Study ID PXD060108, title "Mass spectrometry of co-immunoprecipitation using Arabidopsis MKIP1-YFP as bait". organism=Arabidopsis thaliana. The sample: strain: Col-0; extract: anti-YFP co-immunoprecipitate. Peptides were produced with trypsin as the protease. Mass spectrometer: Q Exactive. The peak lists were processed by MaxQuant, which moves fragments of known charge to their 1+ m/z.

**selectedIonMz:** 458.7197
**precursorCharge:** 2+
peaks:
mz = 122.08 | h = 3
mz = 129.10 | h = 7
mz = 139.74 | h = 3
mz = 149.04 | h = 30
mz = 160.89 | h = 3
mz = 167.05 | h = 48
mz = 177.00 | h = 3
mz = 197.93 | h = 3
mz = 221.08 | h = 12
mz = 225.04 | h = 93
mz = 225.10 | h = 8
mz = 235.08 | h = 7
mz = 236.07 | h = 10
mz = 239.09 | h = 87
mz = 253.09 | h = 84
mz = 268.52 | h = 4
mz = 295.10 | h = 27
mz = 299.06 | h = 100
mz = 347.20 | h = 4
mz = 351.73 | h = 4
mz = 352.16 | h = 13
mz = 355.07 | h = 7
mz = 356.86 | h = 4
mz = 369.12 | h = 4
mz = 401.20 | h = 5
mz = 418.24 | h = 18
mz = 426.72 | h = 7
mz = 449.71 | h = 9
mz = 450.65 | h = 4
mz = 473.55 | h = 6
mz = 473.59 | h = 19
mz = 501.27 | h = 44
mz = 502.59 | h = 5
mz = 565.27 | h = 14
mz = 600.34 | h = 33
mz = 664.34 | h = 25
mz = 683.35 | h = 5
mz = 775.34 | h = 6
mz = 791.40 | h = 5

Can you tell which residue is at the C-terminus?
Arginine [R].

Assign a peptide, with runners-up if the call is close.
DHVM(+15.99)AATR (prob. 0.99)

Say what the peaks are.
253.09: b2; 501.27: y5-CH4SO; 600.34: y6-CH4SO; 664.34: y6; 418.24: y4; 565.27: y5; 352.16: b3; 449.71: prec-H2O²⁺; 225.10: a2; 235.08: b2-H2O; 426.72: prec-CH4SO²⁺; 401.20: y7²⁺; 347.20: y3

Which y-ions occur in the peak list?
y3, y4, y5, y6 and y7.

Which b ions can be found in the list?
b2 and b3.

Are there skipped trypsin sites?
No.

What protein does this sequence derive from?
Eukaryotic translation initiation factor 3 subunit C (TIF3C1, O49160), residues 666 to 673 (other genes whose proteins hold it: 3).